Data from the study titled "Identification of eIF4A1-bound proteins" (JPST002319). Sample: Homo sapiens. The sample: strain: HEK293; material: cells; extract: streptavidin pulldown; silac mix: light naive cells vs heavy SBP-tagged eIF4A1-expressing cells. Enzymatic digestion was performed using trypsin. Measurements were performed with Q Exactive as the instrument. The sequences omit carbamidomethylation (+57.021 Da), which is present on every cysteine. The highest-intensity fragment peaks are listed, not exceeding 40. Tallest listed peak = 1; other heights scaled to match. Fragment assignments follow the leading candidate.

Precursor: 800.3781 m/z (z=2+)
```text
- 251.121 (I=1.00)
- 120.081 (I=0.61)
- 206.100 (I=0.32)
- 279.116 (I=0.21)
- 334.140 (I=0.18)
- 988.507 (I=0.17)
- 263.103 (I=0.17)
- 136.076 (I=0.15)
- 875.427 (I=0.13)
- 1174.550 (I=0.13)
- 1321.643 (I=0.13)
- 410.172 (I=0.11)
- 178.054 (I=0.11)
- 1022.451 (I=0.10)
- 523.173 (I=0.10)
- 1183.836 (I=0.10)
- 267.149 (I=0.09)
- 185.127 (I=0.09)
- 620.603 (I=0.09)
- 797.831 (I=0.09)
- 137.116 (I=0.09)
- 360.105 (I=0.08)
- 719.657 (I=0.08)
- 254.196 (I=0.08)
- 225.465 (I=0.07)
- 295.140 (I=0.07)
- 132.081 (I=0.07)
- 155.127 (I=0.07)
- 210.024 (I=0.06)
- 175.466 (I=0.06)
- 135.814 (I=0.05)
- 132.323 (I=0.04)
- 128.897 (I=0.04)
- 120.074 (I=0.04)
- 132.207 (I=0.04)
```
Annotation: imm. F 120.081, imm. Y 136.076, y1-H2O 137.116, y1 155.127, AL internal 185.127, a2 251.121, y2 254.196, FD internal 263.103, b2 279.116, FDA internal 334.140, DED internal 360.105, FFD internal 410.172, y7 875.427, y8 988.507, y11 1321.643
Ranked matches:
1. MFFDALYDEDVVK(+8) [99%]
Elemental formula: C68[13C]6H106N12[15N]2O23S
Theoretical neutral mass: 1598.7418 Da
Error: -0.1 ppm
Bonds covered: 5 of 12
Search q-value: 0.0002
Source protein: Eukaryotic translation initiation factor 4 gamma 1 (EIF4G1, Q04637)
Protein positions: 1544-1556
Taxon: Homo sapiens